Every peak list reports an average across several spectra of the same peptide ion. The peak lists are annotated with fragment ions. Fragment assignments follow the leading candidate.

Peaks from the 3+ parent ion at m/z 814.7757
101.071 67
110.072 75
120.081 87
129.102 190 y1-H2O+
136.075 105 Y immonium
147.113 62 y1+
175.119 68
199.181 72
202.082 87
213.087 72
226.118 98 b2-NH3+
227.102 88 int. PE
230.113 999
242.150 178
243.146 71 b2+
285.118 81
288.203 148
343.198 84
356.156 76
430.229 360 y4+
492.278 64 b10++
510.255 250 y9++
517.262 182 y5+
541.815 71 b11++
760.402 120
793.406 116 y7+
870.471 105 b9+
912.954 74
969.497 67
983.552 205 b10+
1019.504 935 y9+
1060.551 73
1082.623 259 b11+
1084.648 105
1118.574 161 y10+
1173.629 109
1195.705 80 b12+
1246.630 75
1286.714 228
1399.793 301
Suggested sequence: NKPATLSTGLVIQ(deam)VPEYLSPGEK
How sure: 0.99
Other candidates: -
Calculated monoisotopic mass: 2441.3054 Da
Explained intensity: 51%
Protein match: Elongation factor P-like protein (yeiP, P0A6N8)
Location: 153-175
Taxon: Escherichia coli
Residues whose order the peaks leave open: N1-K2, P3-G9, P15-E16, Y17-L18, P20-E22

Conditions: The biological material was derived from Escherichia coli. Fragmentation was carried out by HCD.